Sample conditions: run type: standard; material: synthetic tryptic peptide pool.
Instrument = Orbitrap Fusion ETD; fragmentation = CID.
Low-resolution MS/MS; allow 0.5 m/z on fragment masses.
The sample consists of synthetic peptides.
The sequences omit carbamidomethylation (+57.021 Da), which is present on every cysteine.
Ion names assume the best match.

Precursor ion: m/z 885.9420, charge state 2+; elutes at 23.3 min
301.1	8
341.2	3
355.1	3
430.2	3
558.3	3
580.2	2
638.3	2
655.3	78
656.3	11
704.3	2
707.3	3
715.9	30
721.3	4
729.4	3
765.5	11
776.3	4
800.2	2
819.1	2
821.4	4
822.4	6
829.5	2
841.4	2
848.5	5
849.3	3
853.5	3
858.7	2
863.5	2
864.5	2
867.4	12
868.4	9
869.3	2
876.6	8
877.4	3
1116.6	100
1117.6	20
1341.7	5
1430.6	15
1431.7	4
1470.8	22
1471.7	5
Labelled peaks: y3 +PQG (301.1), y4 +E (430.2), y5 +Q (558.3), y6 +P (655.3), y13 (1430.6), y13++ (715.9), y14++ +V (765.5), b4 (341.2), b11 (1116.6), b13 +PQ (1341.7), b14 +E (1470.8), b16++ +PQ (848.5), y6-NH3 (638.3), y16-H2O++ (841.4), precursor-H2O++ (876.6), y6 13C (656.3), b11 13C (1117.6), y13 13C (1431.7), b14 13C (1471.7)
Interpretation: AAVVPQEHQGVPQEPQG (very likely, 90%)
Mods: none
Chemical formula: C76H119N23O26
Mass error: -0.1 ppm
Matched intensity: 81%
Bonds covered: 7 of 16
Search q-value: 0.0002
Specificity: one end was not made by the enzyme
Order not fixed by the main ion series: A1-V3, P5-V11, P15-Q16